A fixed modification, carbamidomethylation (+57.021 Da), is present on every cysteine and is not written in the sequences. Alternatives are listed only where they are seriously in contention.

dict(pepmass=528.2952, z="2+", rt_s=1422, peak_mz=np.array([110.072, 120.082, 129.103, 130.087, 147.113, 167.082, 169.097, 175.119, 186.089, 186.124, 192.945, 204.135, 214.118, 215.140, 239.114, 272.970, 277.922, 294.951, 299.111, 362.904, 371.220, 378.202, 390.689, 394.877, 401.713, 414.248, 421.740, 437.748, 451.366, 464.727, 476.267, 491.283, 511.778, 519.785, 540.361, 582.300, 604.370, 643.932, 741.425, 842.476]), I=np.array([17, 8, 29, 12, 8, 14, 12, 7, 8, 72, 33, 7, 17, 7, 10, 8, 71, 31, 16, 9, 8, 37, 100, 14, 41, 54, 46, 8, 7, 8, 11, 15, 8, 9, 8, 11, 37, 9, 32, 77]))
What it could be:
1) NVTHILSSGK, probability 99%
Chemical formula: C45H78N14O15
Calculated mass: 1054.5771 Da
Precursor error: -1.2 ppm
Explained intensity: 46%
Backbone bonds with an ion: 7 of 9
Source protein: Protein transport protein Sec31B (SEC31B, Q9NQW1)
Residues the ladder does not order: N1-V2
Fragment annotation: imm(H) (110.072); y1-H2O (129.103); y1-NH3 (130.087); y1 (147.113); a2 (186.124); y2 (204.135); b2 (214.118); internal-TH (239.114); y7++ (371.220); y4 (378.202); y8++ (421.740); y5 (491.283); precursor-NH3++ (519.785); y6 (604.370); y7 (741.425); y8 (842.476)

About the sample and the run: Source species: Homo sapiens. Fragmented by HCD.